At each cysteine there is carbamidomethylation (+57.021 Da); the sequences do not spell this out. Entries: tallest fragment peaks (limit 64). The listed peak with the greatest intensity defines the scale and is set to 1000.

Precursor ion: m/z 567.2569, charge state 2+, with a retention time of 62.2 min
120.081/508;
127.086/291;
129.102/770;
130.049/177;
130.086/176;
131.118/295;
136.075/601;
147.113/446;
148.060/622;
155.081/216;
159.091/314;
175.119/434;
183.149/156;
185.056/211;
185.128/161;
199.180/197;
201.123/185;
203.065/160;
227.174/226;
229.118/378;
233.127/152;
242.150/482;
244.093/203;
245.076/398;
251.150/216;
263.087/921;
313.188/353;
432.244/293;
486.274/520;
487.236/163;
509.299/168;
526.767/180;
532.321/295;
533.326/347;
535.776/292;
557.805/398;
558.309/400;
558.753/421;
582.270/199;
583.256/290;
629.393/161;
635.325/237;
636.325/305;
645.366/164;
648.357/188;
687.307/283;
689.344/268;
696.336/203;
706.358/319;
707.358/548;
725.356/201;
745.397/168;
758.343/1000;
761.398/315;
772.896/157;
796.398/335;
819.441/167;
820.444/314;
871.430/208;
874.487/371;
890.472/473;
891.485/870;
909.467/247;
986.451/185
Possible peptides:
1. LHSSDFALDE: 99%
Molecular formula: C49H72N12O19; Precursor mass error: -3.9 ppm; Bonds covered: 5 of 9; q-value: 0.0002; Order not shown by the fragments: L1-H2, S3-F6
Assigned peaks:
120.08: immonium F
130.05: y1-H2O
148.06: y1
245.08: y2-H2O
251.15: b2
263.09: y2
687.31: b6
758.34: b7
871.43: b8
986.45: b9

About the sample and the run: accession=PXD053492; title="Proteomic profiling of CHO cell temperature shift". The material is from Cricetulus griseus. Conditions of this sample: strain: CHO-K1 (monoclonal antibody producing); material: cells; medium: SFM-II; treatment: temperature shift to 31 °C. Protein digestion was performed with trypsin. Spectra were recorded on Orbitrap Eclipse using HCD fragmentation.